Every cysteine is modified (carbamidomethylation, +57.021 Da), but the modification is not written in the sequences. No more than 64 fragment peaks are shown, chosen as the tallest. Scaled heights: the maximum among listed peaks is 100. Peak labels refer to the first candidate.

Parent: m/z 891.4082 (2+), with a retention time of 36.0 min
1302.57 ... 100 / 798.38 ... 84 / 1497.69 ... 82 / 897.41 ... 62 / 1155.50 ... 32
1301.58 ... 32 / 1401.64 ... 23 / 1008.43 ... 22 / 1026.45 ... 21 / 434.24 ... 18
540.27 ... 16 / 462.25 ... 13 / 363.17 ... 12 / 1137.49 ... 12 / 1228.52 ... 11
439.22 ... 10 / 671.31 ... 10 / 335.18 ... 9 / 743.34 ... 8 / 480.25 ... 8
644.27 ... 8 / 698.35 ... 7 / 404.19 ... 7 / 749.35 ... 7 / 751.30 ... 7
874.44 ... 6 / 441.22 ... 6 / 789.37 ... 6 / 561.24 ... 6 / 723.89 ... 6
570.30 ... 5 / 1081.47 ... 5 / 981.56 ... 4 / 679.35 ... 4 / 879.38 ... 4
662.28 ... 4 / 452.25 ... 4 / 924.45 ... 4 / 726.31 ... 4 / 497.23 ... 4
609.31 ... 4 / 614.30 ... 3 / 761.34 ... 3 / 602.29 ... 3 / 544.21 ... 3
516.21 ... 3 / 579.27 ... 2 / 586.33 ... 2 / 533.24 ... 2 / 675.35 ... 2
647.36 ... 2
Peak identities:
| m/z | ion |
|---|---|
| 439.22 | y3+ +YEK |
| 540.27 | y4+ +T |
| 671.31 | y5+ +M |
| 897.41 | y7+ +PE |
| 1026.45 | y8+ +Q[+0.9840] |
| 1155.50 | y9+ +E |
| 1302.57 | y10+ +F |
| 1401.64 | y11+ +V |
| 798.38 | y13++ +PP |
| 480.25 | b5+ |
| 879.38 | y7-H2O+ |
| 1008.43 | y8-H2O+ |
| 1137.49 | y9-H2O+ |
| 789.37 | y13-H2O++ |
| 363.17 | b4-H2O+ |
| 609.31 | b6-H2O+ |
| 452.25 | a5+ |
| 570.30 | int PPVFE |
| 602.29 | int PVFEQ[+0.9840] |
| 751.30 | int PEMTYE |
Candidate peptides:
1) EGPPVFEQ[+0.9840]PEMTYEK, 99%
Mods: deamidation on Q8; Theoretical neutral mass: 1780.7866 Da; Matched intensity: 62%; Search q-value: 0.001; Residues the ladder does not order: E1-G2, P9-E10, Y13-K15

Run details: This sample is of Arabidopsis thaliana origin. Experimental condition: strain: Col-0; time: 2.5 weeks growth; medium: soil, 16 hour photoperiod. The protease used was trypsin. The spectra were recorded on Q Exactive.